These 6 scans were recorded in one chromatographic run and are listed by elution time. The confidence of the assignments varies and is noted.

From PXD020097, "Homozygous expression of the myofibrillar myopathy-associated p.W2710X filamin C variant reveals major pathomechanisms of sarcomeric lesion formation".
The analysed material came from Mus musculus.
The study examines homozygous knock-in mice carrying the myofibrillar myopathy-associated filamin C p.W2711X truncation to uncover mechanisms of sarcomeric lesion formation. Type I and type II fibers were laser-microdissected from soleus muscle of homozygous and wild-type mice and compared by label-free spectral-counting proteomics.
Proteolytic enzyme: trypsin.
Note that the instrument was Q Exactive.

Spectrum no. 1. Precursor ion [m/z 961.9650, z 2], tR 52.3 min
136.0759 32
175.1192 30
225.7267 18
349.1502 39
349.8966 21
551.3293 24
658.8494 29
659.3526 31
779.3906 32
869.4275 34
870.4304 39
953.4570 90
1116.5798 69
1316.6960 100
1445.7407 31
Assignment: NAYEESLEH[+57.0215]LETFKR - 50% or NAYEESLEHLE[+57.0215]TFKR - 10% or NAYEESLE[+57.0215]HLETFKR - 10% or none of these - 30%
Ions assigned (top candidate): [(175.1192, "y1"), (551.3293, "y4"), (1116.5798, "y8"), (1316.6960, "y10"), (658.8494, "y10^2+"), (1445.7407, "y11"), (869.4275, "y13^2+"), (349.1502, "b3"), (953.4570, "precursor-NH3^2+"), (136.0759, "imm(Y)"), (659.3526, "y10^2+ isotope")]

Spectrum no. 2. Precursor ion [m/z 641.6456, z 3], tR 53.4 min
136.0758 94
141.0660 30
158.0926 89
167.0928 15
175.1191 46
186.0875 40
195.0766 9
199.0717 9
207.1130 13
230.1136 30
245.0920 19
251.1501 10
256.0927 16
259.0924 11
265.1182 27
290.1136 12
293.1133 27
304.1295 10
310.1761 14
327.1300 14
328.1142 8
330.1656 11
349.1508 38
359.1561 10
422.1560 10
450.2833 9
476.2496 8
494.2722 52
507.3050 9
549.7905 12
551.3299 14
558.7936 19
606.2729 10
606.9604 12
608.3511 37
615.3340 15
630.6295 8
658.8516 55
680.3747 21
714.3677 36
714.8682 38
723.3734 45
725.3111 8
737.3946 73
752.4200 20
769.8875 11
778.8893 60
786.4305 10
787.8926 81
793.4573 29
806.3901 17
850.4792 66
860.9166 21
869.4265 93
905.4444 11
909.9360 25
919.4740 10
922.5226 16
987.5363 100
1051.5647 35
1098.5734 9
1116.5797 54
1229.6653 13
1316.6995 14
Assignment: NAYEESLEHLETFK[+57.0215]R - 30% or NAYEESLEH[+57.0215]LETFKR - 25% or NAYEESLEHLE[+57.0215]TFKR - 15% or none of these - 30%
Ions assigned (top candidate): [(175.1191, "y1"), (507.3050, "y3"), (608.3511, "y4"), (737.3946, "y5"), (850.4792, "y6"), (987.5363, "y7"), (494.2722, "y7^2+"), (1116.5797, "y8"), (558.7936, "y8^2+"), (1229.6653, "y9"), (615.3340, "y9^2+"), (1316.6995, "y10"), (658.8516, "y10^2+"), (723.3734, "y11^2+"), (787.8926, "y12^2+"), (869.4265, "y13^2+"), (186.0875, "b2"), (349.1508, "b3"), (1098.5734, "y8-H2O"), (549.7905, "y8-H2O^2+"), (714.3677, "y11-H2O^2+"), (778.8893, "y12-H2O^2+"), (860.9166, "y13-NH3^2+"), (158.0926, "a2"), (251.1501, "internal-HL"), (259.0924, "internal-EE"), (265.1182, "internal-YE-CO"), (293.1133, "internal-YE"), (330.1656, "internal-ESL"), (422.1560, "internal-YEE"), (136.0758, "imm(Y)"), (714.8682, "y11-H2O^2+ isotope")]

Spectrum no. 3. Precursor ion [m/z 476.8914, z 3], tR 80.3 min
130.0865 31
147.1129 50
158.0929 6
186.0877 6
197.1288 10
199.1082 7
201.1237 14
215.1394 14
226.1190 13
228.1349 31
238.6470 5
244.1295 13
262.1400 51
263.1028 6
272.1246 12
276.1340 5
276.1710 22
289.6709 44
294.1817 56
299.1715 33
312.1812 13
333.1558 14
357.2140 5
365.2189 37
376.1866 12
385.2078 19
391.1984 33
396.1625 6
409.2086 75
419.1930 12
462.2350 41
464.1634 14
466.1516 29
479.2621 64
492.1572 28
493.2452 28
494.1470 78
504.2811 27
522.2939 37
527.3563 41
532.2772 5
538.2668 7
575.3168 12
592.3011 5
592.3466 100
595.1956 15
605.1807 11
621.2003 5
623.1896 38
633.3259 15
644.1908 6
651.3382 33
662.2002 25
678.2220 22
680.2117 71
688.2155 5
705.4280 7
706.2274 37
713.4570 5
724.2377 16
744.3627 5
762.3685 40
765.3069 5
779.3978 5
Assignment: GADPEETILNAFK plus an aluminium ion in place of three protons (+23.958 Da), site not determined - 90%
Ions assigned: [(147.1129, "y1"), (294.1817, "y2"), (365.2189, "y3"), (479.2621, "y4"), (592.3466, "y5"), (705.4280, "y6"), (494.1470, "b5"), (623.1896, "b6"), (724.2377, "b7"), (130.0865, "y1-NH3"), (276.1710, "y2-H2O"), (462.2350, "y4-NH3"), (575.3168, "y5-NH3"), (605.1807, "b6-H2O"), (706.2274, "b7-H2O"), (466.1516, "a5"), (595.1956, "a6"), (299.1715, "internal-LNA"), (333.1558, "internal-NAF")]

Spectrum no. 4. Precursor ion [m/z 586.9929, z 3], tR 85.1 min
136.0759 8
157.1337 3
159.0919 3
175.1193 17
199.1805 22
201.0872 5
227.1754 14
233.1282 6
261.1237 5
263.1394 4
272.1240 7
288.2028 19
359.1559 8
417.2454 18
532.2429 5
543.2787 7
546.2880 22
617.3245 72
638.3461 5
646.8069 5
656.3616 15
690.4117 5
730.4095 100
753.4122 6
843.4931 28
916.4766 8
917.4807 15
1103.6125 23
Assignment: ILASDK[+27.9949]PYILAEELR - 90%
Chemical formula: C80H131N19O25
Mass error: +0.3 ppm
Bond coverage: 10 of 14
Ions assigned: [(175.1193, "y1"), (288.2028, "y2"), (417.2454, "y3"), (546.2880, "y4"), (617.3245, "y5"), (730.4095, "y6"), (843.4931, "y7"), (1103.6125, "y9"), (227.1754, "b2"), (656.3616, "b6"), (753.4122, "b7"), (916.4766, "b8"), (638.3461, "b6-H2O"), (199.1805, "a2"), (201.0872, "internal-AE"), (233.1282, "internal-PY-CO"), (261.1237, "internal-PY"), (272.1240, "internal-DK[+27.9949]"), (359.1559, "internal-SDK[+27.9949]"), (532.2429, "internal-DK[+27.9949]PY"), (136.0759, "imm(Y)")]

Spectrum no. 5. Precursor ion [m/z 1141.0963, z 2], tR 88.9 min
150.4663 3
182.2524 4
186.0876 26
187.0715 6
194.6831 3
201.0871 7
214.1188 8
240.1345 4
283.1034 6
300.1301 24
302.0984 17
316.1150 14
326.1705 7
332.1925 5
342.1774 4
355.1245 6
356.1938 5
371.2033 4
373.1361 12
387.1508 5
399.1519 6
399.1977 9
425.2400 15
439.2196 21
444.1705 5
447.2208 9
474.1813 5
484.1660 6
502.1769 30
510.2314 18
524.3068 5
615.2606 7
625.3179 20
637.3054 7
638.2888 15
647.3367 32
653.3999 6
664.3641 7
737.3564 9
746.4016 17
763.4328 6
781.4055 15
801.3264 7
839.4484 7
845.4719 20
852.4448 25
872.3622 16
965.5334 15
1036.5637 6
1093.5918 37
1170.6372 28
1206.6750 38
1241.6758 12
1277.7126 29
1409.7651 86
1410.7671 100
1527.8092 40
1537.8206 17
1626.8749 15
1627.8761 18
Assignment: GQNVQQVSYAIGALAK[+27.9949]SVYEK - 90%
Chemical formula: C101H161N27O33
Mass error: +1.3 ppm
Bond coverage: 14 of 20
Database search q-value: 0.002
Ions assigned: [(439.2196, "y3"), (625.3179, "y5"), (781.4055, "y6"), (852.4448, "y7"), (965.5334, "y8"), (1036.5637, "y9"), (1093.5918, "y10"), (1206.6750, "y11"), (1277.7126, "y12"), (1527.8092, "y14"), (1626.8749, "y15"), (186.0876, "b2"), (300.1301, "b3"), (399.1977, "b4"), (283.1034, "b3-NH3"), (510.2314, "b5-NH3"), (637.3054, "b6-H2O"), (638.2888, "b6-NH3"), (737.3564, "b7-NH3"), (371.2033, "a4"), (342.1774, "internal-QNV"), (356.1938, "internal-VQQ"), (1627.8761, "y15 isotope")]

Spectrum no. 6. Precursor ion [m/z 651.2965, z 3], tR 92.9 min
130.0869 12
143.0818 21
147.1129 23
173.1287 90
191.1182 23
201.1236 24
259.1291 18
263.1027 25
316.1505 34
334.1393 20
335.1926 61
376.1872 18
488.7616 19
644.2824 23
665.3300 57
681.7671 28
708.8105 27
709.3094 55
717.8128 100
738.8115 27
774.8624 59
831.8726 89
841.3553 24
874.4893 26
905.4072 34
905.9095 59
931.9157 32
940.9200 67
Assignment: AAFDIFVLGAEDGC[+57.0215]ISTK and a calcium ion in place of two protons (+37.947 Da), position not fixed by the fragments - 40% or none of these - 60%
Ions assigned: [(147.1129, "y1"), (335.1926, "y3"), (644.2824, "y12^2+"), (717.8128, "y13^2+"), (831.8726, "y15^2+"), (905.4072, "y16^2+"), (940.9200, "y17^2+"), (143.0818, "b2"), (665.3300, "b6"), (130.0869, "y1-NH3"), (708.8105, "y13-H2O^2+"), (709.3094, "y13-NH3^2+"), (931.9157, "y17-H2O^2+"), (173.1287, "internal-IS-CO"), (201.1236, "internal-IS"), (263.1027, "internal-FD"), (334.1393, "internal-AFD"), (376.1872, "internal-FDI"), (905.9095, "y16^2+ isotope")]